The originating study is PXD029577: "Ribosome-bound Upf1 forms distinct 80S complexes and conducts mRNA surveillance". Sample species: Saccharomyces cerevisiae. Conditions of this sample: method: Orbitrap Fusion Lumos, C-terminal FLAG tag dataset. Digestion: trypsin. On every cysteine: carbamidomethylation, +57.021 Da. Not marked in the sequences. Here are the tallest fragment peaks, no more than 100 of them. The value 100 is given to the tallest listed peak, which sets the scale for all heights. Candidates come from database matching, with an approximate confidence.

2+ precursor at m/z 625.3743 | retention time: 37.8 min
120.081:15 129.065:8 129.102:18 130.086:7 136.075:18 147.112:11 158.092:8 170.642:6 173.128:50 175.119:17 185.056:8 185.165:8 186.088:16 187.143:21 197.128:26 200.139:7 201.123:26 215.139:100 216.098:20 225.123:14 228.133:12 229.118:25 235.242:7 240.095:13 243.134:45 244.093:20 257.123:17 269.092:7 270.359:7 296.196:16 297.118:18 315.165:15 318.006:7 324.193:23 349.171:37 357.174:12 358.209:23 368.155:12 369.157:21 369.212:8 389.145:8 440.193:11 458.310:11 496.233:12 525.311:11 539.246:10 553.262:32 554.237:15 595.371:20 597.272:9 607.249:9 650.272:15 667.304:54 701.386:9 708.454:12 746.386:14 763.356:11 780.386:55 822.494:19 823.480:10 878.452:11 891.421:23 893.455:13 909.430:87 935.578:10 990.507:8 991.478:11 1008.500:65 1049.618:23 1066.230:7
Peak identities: y1+ at 175.119, y4+ at 458.310, y5+ at 595.371, y6+ at 708.454, y7+ at 822.494, y8+ at 935.578, y9+ at 1049.618, y9++ at 525.311, b2+ at 201.123, b3+ at 315.165, y1-NH3+ at 158.092, a2+ at 173.128
Sequence: SINLNLHLVAR (0.99)
PTMs: none
Calculated mass: 1248.7303 Da
Matched intensity: 16%
Cleavages seen: 7 of 10
Neutral mass: 1248.734 Da
Likely co-fragmented peptide: ELVELNGFSDK/2 at m/z 625.82, with y1+ at 147.112, b2+ at 243.134, y3+ at 349.171, y5+ at 553.262, y6+ at 667.304, y7+ at 780.386, y8+ at 909.430, y9+ at 1008.500